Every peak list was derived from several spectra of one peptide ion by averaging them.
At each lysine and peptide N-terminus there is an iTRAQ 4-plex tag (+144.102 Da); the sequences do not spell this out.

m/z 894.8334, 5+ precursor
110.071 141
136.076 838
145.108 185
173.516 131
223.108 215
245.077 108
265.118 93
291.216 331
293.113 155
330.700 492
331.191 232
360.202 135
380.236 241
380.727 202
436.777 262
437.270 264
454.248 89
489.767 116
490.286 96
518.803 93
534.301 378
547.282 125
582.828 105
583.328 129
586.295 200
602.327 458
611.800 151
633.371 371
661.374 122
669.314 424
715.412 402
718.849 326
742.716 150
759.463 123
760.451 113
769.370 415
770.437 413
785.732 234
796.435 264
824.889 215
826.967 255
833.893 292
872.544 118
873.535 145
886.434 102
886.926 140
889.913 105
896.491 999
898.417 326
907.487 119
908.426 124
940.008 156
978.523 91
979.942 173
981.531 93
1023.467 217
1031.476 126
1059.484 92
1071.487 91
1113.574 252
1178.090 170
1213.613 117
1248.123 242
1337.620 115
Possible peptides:
  KQDVLYETDKPQTMDEASYEETVDEDAHHVNEK, probability 99%
PTMs: only the fixed ones
Cleavages seen: 20 of 32
Stretches of unproven order: K1-D3, Y6-E7, T8-K10, P11-A17, N31-E32
Matched peaks:
110.07  immonium H
136.08  immonium Y
145.11  intact tag
245.08  internal DE
265.12  internal YE-CO
291.22  y1
293.11  internal YE
330.70  b3++
380.24  b4++
436.78  b5++
454.25  y6++
489.77  y7++
534.30  y3
547.28  y8++
582.83  b7++
583.33  b7++ M+1
611.80  y9++
633.37  y4
669.31  y10++
718.85  y11++
759.46  b4
769.37  y12++
770.44  y5
824.89  y13-H2O++
826.97  b10++
833.89  y13++
872.54  b5
889.91  y14-NH3++
898.42  y14++
907.49  y6
978.52  y7
979.94  y15++
981.53  b13-NH3++
1023.47  y16++
1248.12  b18-NH3++
1337.62  y10

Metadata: Source species: Plasmodium falciparum. MS2 fragmentation method: HCD.